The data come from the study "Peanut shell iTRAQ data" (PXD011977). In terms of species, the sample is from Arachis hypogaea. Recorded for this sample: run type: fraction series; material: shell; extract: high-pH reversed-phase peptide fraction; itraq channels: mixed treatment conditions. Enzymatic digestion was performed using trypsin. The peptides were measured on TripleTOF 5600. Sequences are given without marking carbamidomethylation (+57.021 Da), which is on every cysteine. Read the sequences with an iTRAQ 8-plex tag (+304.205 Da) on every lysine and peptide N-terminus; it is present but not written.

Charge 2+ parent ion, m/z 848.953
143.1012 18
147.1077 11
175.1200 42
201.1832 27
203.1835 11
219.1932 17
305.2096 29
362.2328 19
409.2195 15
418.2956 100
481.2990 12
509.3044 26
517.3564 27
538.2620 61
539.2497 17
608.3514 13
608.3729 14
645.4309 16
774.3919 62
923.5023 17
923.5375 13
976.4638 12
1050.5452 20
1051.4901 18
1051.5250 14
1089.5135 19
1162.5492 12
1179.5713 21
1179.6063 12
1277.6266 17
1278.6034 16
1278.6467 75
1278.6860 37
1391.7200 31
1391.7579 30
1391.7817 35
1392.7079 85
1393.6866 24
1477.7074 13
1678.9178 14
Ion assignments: 175.1200 y1+ +R, 774.3919 y6+, 976.4638 y8+ +SD, 1089.5135 y9+ +I, 362.2328 b1+ +G, 509.3044 b2+ +F, 608.3729 b3+ +V, 923.5023 b6+ +ISD, 1277.6266 b9-NH3+, 481.2990 a2+
Best candidate: GFVISDWQGIDR
Estimated probability: 99%
Alternative assignments: none
Theoretical neutral mass: 1695.8887 Da
Intensity explained: 22%
Backbone bonds with an ion: 6 of 11
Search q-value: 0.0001
Observed mass: 1695.891 Da
Order not shown by the fragments: S5-D6, W7-D11